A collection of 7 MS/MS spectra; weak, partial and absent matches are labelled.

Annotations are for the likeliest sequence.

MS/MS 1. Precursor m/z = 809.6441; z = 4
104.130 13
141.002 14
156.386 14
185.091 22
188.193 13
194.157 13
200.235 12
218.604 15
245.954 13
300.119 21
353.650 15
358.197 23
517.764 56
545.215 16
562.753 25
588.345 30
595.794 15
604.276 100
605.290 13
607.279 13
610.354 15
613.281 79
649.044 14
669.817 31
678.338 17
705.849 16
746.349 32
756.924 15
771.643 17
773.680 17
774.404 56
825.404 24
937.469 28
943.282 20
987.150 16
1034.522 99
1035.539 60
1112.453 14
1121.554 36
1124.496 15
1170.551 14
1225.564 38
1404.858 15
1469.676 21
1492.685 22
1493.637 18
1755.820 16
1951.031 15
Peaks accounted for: 588.35 -> y6+; 774.40 -> y8+; 937.47 -> y9+; 1034.52 -> y10+; 517.76 -> y10++; 1121.55 -> y11+; 746.35 -> y15++; 678.34 -> b4+; 825.40 -> b5+; 1225.56 -> b9-H2O+; 300.12 -> internal PSD
Ranked matches: {"(+304.21)-GNSDFSETTIISTSPSDASPYGEGIVSGR": "90%"}
Modified residues: an iTRAQ 8-plex tag on the N-terminus | Taxon: Phaeodactylum tricornutum

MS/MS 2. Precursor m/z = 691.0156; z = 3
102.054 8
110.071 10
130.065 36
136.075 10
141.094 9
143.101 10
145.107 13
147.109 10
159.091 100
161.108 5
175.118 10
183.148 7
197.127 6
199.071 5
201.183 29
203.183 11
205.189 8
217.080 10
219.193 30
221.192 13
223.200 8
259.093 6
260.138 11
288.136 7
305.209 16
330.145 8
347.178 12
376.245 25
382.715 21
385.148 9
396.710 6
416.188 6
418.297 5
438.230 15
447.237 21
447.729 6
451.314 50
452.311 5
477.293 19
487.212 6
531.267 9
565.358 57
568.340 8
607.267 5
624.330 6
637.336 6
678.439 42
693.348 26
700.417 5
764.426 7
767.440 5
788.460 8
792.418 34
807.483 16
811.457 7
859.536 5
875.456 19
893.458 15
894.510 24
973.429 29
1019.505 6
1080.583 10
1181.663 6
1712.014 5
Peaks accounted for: 451.31 -> y1+; 565.36 -> y2+; 678.44 -> y3+; 807.48 -> y4+; 894.51 -> y5+; 1080.58 -> y6+; 376.25 -> b1+; 477.29 -> b2+; 624.33 -> b3+; 693.35 -> b4-H3PO4+; 792.42 -> b5-H3PO4+; 893.46 -> b6-H3PO4+; 973.43 -> b6-H2O+; 199.07 -> internal SE-H2O; 217.08 -> internal SE; 102.05 -> immonium E; 159.09 -> immonium W; 305.21 -> cleaved tag
Ranked matches: {"(+304.21)-ATM(+15.99)S(+79.97)VTWSELNK(+304.21)": "99%"}
Modified residues: an iTRAQ 8-plex tag on the N-terminus, oxidation on M3, phosphorylation on S4 and an iTRAQ 8-plex tag on K12 | Taxon: Phaeodactylum tricornutum

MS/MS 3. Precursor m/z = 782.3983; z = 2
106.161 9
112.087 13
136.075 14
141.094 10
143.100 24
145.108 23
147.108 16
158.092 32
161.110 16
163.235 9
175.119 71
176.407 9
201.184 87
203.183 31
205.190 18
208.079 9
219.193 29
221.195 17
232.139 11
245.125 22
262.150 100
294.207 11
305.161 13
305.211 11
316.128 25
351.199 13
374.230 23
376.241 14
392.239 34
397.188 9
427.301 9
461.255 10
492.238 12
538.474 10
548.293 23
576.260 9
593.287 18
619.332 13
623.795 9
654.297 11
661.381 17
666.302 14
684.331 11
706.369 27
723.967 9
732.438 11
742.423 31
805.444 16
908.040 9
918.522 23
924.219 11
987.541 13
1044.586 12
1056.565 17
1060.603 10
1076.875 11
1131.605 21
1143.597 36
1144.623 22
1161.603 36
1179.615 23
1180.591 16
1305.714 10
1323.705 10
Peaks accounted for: 175.12 -> y1+; 262.15 -> y2+; 492.24 -> y4+; 593.29 -> y5+; 706.37 -> y6+; 805.44 -> y7+; 918.52 -> y8+; 392.24 -> b1+; 158.09 -> y1-NH3+; 245.13 -> y2-NH3+; 576.26 -> y5-NH3+; 987.54 -> y9-H3PO4+; 548.29 -> b3-H3PO4+; 661.38 -> b4-H3PO4+; 112.09 -> immonium R-NH3; 305.21 -> cleaved tag
Ranked matches: {"(+304.21)-SSS(+79.97)LVLTTESR": "80%", "(+304.21)-SS(+79.97)SLVLTTESR": "15%"}
The peaks do not settle the modification site.
Taxon: Phaeodactylum tricornutum

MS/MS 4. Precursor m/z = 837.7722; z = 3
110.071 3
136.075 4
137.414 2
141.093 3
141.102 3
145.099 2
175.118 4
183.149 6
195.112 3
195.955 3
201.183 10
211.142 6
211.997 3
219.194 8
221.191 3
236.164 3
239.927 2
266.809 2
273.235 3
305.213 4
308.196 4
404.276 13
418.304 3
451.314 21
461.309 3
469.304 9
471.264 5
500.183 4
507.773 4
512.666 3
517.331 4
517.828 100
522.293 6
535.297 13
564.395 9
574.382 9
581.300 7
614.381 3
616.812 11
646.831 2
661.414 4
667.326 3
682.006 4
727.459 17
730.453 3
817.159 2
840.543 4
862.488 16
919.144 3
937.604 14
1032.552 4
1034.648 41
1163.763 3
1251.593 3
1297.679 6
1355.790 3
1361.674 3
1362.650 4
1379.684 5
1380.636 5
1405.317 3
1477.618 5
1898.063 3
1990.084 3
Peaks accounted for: 451.31 -> y1+; 564.40 -> y2+; 727.46 -> y3+; 840.54 -> y4+; 937.60 -> y5+; 469.30 -> y5++; 1034.65 -> y6+; 517.83 -> y6++; 404.28 -> b1+; 574.38 -> b3+; 661.41 -> b4+; 862.49 -> b6+; 1032.55 -> b8-H3PO4+; 1379.68 -> b11-H3PO4+; 183.15 -> internal PI-CO; 195.11 -> internal PP; 211.14 -> internal PI; 308.20 -> internal PPI; 136.08 -> immonium Y; 305.21 -> cleaved tag
Ranked matches: {"(+304.21)-VGLSSNTS(+79.97)M(+15.99)AEPPIYLK(+304.21)": "75%", "(+304.21)-VGLSSNT(+79.97)SM(+15.99)AEPPIYLK(+304.21)": "20%"}
The peaks do not settle the modification site.
Taxon: Phaeodactylum tricornutum

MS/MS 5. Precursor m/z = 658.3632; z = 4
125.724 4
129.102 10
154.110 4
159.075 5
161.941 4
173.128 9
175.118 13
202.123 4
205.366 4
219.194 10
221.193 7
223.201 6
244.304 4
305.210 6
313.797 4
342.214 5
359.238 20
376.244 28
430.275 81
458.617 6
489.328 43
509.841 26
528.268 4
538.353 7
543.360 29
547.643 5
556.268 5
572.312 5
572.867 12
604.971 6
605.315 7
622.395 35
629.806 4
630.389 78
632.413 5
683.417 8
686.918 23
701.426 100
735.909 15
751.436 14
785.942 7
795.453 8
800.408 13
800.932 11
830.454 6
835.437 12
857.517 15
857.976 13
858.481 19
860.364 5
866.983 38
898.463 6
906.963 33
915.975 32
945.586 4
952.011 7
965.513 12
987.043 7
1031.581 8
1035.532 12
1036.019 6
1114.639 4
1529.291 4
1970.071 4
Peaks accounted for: 175.12 -> y1+; 359.24 -> y3+; 430.28 -> y4+; 543.36 -> y5+; 630.39 -> y6+; 701.43 -> y7+; 857.52 -> y9+; 1031.58 -> y11+; 376.24 -> b1+; 489.33 -> b2+; 509.84 -> b4++; 538.35 -> b5++; 735.91 -> b8++; 915.98 -> b12++; 965.51 -> b13++; 342.21 -> y3-NH3+; 683.42 -> y7-H2O+; 572.87 -> b6-H3PO4++; 622.40 -> b7-H3PO4++; 686.92 -> b8-H3PO4++; 751.44 -> b9-H3PO4++; 835.44 -> b10-NH3++; 866.98 -> b12-H3PO4++; 906.96 -> b12-H2O++; 1035.53 -> b15-H2O++; 1036.02 -> b15-NH3++; 159.08 -> internal AS; 305.21 -> cleaved tag
Ranked matches: {"(+304.21)-ALPK(+304.21)GS(+79.97)VEESSGVASIAAIR": "99%"}
Modified residues: an iTRAQ 8-plex tag on the N-terminus, an iTRAQ 8-plex tag on K4 and phosphorylation on S6 | Taxon: Phaeodactylum tricornutum

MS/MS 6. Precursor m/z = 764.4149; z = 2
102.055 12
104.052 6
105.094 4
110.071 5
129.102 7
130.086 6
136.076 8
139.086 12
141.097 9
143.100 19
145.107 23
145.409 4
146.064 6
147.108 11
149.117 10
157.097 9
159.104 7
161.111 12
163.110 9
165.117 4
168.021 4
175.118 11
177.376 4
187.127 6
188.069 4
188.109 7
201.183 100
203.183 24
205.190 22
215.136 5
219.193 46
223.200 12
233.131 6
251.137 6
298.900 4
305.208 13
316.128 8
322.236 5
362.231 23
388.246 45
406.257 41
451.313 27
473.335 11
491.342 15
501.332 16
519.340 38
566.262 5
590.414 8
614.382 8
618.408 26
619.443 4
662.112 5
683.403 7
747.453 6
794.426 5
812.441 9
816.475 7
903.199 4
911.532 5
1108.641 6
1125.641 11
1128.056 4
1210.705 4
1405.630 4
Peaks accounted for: 451.31 -> y1+; 614.38 -> y2+; 406.26 -> b1+; 519.34 -> b2+; 618.41 -> b3+; 747.45 -> b4+; 683.40 -> y3-H3PO4+; 812.44 -> y4-H3PO4+; 501.33 -> b2-H2O+; 816.48 -> b5-H3PO4+; 491.34 -> a2+; 590.41 -> a3+; 102.06 -> immonium E; 136.08 -> immonium Y; 305.21 -> cleaved tag
Ranked matches: {"(+304.21)-TLVES(+79.97)YK(+304.21)": "99%"}
Modified residues: an iTRAQ 8-plex tag on the N-terminus, phosphorylation on S5 and an iTRAQ 8-plex tag on K7 | Taxon: Phaeodactylum tricornutum

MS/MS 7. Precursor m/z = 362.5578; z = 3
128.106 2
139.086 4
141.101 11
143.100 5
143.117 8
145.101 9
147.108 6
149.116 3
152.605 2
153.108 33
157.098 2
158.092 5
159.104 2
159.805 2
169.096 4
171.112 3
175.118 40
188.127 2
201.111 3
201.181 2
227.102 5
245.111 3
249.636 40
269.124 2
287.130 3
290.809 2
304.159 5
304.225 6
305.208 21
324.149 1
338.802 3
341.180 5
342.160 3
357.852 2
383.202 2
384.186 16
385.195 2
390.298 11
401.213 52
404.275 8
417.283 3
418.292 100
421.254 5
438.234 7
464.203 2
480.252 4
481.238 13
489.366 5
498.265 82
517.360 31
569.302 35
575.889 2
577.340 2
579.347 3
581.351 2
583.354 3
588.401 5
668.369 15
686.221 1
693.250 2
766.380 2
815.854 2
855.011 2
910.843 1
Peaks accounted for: 175.12 -> y1+; 304.16 -> y2+; 401.21 -> y3+; 201.11 -> y3++; 498.27 -> y4+; 249.64 -> y4++; 569.30 -> y5+; 668.37 -> y6+; 418.29 -> b1+; 517.36 -> b2+; 588.40 -> b3+; 158.09 -> y1-NH3+; 287.13 -> y2-NH3+; 383.20 -> y3-H2O+; 384.19 -> y3-NH3+; 480.25 -> y4-H2O+; 481.24 -> y4-NH3+; 390.30 -> a1+; 489.37 -> a2+; 141.10 -> internal AP-CO; 143.12 -> internal VA-CO; 169.10 -> internal AP; 171.11 -> internal VA; 227.10 -> internal PE
Ranked matches: {"(+304.21)-IVAPPER": "99%"}
Modified residues: an iTRAQ 8-plex tag on the N-terminus

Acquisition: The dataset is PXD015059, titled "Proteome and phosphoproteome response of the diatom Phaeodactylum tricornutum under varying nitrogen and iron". The sample is from Phaeodactylum tricornutum. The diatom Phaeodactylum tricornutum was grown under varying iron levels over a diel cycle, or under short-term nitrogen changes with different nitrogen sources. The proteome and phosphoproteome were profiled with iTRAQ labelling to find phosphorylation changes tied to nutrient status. Experimental condition: material: cells. Protease: trypsin. MS instrument: LTQ Orbitrap Velos.